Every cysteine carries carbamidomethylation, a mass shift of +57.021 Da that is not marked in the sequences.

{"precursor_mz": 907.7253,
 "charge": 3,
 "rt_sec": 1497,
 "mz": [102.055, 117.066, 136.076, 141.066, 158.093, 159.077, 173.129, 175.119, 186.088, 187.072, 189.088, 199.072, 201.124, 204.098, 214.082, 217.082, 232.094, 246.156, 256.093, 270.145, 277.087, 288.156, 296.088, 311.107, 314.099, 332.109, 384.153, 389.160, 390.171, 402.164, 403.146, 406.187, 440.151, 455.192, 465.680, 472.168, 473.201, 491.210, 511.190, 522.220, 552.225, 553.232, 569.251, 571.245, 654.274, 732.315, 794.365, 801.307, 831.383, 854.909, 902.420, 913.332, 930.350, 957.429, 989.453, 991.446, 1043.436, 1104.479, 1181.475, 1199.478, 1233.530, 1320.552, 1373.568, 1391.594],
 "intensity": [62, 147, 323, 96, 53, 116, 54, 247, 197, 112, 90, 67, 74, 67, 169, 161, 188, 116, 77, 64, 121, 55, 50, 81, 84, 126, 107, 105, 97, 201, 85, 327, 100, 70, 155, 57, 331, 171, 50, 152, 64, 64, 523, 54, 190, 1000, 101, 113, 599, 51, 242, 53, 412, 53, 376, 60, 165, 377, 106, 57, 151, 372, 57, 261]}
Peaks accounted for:
  175.12 y1 +R
  246.16 y2 +A
  406.19 y3 +C
  569.25 y4 +Y
  732.32 y5 +Y
  831.38 y6 +V
  902.42 y7 +A
  989.45 y8 +S
  1104.48 y9 +D
  1233.53 y10 +E
  1320.55 y11 +S
  158.09 y1-NH3
  389.16 y3-NH3
  552.23 y4-NH3
  141.07 int SA-H2O
  159.08 int SA
  173.13 int SL-CO
  189.09 int ST
  199.07 int SE-H2O
  201.12 int SL
  217.08 int SE
  277.09 int M[+15.9949]E
  311.11 int YM[+15.9949]
  314.10 int SED-H2O
  332.11 int SED
  390.17 int M[+15.9949]EL
  403.15 int EDSA
  440.15 int YM[+15.9949]E
  511.19 int AYM[+15.9949]E
  553.23 int YM[+15.9949]EL
  102.06 Imm-E
  136.08 Imm-Y
Suggested sequence: SSSTAYM[+15.9949]ELNSLTSEDSAVYYCAR [90%]
Elemental formula: C113H173N29O45S2
Monoisotopic mass: 2720.1582 Da
Explained intensity: 61%
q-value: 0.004
Neutral mass: 2720.154 Da
Order taken from the database: S1-T13

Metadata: Protein cleavage by trypsin. Spectra were recorded on Q Exactive HF using HCD fragmentation.